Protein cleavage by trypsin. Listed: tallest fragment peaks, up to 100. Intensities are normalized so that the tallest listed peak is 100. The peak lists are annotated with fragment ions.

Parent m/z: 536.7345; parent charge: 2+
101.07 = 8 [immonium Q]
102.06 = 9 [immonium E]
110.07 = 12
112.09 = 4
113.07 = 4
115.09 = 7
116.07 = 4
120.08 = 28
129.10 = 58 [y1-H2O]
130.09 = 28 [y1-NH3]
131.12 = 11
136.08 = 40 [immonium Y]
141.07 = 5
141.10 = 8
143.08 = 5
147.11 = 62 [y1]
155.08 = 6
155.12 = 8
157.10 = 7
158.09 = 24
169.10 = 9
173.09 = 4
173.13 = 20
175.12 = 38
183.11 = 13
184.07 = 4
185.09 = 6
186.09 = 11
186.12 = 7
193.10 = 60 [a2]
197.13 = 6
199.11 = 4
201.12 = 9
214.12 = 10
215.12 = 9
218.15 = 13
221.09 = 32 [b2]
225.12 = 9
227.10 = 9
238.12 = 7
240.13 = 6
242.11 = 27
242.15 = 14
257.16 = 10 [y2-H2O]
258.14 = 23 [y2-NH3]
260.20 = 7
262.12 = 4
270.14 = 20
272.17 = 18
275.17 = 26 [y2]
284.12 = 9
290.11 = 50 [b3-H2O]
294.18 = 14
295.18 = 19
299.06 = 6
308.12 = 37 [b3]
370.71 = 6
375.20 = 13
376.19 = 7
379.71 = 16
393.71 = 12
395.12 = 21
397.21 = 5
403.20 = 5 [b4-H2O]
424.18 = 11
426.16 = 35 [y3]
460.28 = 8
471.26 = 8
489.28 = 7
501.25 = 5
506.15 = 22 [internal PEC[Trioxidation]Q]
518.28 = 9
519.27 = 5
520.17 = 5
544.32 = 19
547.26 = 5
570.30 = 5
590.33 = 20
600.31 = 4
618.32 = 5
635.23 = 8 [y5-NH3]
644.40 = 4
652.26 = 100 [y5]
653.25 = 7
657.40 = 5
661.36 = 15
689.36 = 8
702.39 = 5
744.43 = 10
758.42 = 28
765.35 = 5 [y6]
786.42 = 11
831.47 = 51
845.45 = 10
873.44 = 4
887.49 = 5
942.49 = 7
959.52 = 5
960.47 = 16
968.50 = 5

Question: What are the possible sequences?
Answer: GYSIPEC[Trioxidation]QK
Probability correct: 0.90

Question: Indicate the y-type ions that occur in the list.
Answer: y1, y2, y3, y5 and y6.

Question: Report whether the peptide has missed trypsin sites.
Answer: Missed cleavages: none.